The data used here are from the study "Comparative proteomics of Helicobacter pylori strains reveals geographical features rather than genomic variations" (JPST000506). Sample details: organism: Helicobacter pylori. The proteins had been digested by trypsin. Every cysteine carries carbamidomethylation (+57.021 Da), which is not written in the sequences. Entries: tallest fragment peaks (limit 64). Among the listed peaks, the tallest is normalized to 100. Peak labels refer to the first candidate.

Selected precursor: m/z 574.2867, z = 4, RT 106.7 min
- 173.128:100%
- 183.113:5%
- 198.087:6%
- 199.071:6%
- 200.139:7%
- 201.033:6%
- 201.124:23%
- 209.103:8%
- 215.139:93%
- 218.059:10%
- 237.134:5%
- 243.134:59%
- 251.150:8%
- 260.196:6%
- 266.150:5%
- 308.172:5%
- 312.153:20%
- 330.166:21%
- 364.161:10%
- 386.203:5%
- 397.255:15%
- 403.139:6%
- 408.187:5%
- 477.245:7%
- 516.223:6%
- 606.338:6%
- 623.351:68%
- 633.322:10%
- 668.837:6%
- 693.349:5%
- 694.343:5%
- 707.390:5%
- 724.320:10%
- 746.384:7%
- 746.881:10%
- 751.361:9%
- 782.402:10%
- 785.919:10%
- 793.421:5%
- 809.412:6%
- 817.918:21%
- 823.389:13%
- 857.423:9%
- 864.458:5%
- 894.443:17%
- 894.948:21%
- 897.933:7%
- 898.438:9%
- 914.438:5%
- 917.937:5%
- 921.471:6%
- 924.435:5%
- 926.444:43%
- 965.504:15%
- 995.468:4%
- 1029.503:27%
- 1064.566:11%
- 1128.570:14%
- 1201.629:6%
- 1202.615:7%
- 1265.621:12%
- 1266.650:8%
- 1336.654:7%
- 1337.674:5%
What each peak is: 260.196: y2, 397.255: y3, 623.351: y5, 857.423: y7, 1128.570: y10, 1336.654: y12, 668.837: y12^2+, 782.402: y14^2+, 817.918: y15^2+, 897.933: y16^2+, 926.444: y17^2+, 243.134: b2, 330.166: b3, 1029.503: b10, 1265.621: b12, 633.322: b12^2+, 793.421: y7-CH4SO, 864.458: y8-CH4SO, 965.504: y9-CH4SO, 1064.566: y10-CH4SO, 1201.629: y11-CH4SO, 785.919: y15-CH4SO^2+, 809.412: y15-NH3^2+, 894.443: y17-CH4SO^2+, 917.937: y17-NH3^2+, 312.153: b3-H2O, 215.139: a2, 173.128: int. SL-CO, 183.113: int. SL-H2O, 201.124: int. SL, 209.103: int. AH, 218.059: int. GC, 237.134: int. HV, 251.150: int. HL, 308.172: int. AHV, 364.161: int. PEH, 403.139: int. GCAN, 477.245: int. PEHL, 894.948: y17-CH4SO^2+ isotope, 898.438: y16^2+ isotope
Top candidate: IESLGCANIAHVTASM(+15.99)PEHLK
Reliability: 0.99
Other contenders: -
Modifications: oxidation on M16 | Matched intensity: 83% | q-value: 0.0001 | Species: Helicobacter pylori | Precursor neutral mass: 2293.118 Da | Order not fixed by the main ion series: I1-E2, N8-I9, T13-A14, S15-M16, P17-E18, L20-K21